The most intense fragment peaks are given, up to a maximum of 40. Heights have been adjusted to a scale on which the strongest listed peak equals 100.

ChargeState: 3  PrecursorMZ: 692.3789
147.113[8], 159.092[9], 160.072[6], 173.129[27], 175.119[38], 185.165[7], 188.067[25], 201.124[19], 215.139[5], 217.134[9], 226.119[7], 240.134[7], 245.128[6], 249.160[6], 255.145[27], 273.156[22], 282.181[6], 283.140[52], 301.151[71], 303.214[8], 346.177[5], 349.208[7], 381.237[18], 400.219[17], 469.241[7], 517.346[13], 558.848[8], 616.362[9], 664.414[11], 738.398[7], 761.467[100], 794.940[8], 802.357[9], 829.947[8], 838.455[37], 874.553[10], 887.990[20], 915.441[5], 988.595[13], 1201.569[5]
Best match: [Carbamyl]-GSLVSLEDDKNIPFTIKR
Estimated confidence: strong
Modifications: carbamylation on the N-terminus
Elemental formula: C91H151N25O30
Mass error: +4.3 ppm
Cleavages seen: 14 of 17
Annotation:
  160.072 a_2
  173.129 internal SL-CO
  175.119 y_1
  188.067 b_2
  201.124 internal SL
  215.139 internal TI
  217.134 internal PF-CO
  245.128 internal PF
  273.156 a_3
  283.140 b_3-H2O
  301.151 b_3
  303.214 y_2
  346.177 internal PFT
  381.237 y_6++
  400.219 b_4
  469.241 b_5-H2O
  517.346 y_4
  558.848 y_9++
  616.362 y_10++
  664.414 y_5
  738.398 y_12++
  761.467 y_6
  794.940 y_13++
  829.947 y_14-NH3++
  838.455 y_14++
  874.553 y_7
  887.990 y_15++
  988.595 y_8
  1201.569 b_11

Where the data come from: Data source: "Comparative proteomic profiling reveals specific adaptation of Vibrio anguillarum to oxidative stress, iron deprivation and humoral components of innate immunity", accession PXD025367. Source organism: Vibrio anguillarum. Protein cleavage by trypsin. Fragmentation was carried out by HCD, with Q Exactive as the instrument.